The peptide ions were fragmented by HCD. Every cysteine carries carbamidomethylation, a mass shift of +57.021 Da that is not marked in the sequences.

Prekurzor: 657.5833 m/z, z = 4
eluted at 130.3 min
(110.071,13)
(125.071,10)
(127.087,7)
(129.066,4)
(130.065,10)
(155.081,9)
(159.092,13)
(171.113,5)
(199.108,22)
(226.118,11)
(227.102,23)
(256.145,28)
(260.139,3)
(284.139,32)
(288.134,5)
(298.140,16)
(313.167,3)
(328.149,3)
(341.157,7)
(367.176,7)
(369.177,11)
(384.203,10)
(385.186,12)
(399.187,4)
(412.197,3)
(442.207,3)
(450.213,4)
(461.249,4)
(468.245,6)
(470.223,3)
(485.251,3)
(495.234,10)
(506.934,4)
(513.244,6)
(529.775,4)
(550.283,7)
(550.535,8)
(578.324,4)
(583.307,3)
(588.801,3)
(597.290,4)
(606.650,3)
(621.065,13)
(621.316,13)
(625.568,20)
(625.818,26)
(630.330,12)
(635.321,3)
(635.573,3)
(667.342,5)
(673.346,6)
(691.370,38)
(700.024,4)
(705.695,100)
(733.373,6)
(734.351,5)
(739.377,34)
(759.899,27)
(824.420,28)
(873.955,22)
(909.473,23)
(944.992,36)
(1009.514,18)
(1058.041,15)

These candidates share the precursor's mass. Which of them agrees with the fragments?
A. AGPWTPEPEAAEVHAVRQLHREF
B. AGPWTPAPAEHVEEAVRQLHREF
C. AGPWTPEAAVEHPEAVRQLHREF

AGPWTPEAAVEHPEAVRQLHREF (C).

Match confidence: 0.99
Peaks accounted for:
y18^3+ 705.695
y11^2+ 691.370
y16^2+ 944.992
y19^3+ 739.377
int. PW 284.139
y13^2+ 824.420
int. PW-CO 256.145
y12^2+ 759.899
y21^4+ isotope 625.818
int. PE 227.102
y15^2+ 909.473
y14^2+ 873.955
int. TP 199.108
y21^4+ 625.568
y17^2+ 1009.514
int. PEA 298.140
y18^2+ 1058.041
Imm-H 110.071
Imm-W 159.092
int. PWT 385.186
y16^3+ 630.330
int. PEAA 369.177
b3 226.118
b5-H2O 495.234
a4 384.203
int. GP 155.081
int. PWT-H2O 367.176
int. GP-CO 127.087
b5 513.244
y17^3+ 673.346
int. PEAAV 468.245
int. WT 288.134
int. AV 171.113
y9^2+ 578.324
int. PEAAVE 597.290
b2 129.066
y12^3+ 506.934
y11^3+ 461.249
int. TPEA 399.187
int. TPE 328.149
a5 485.251
y15^3+ 606.650
int. WT-CO 260.139
b4 412.197
int. GPWT 442.207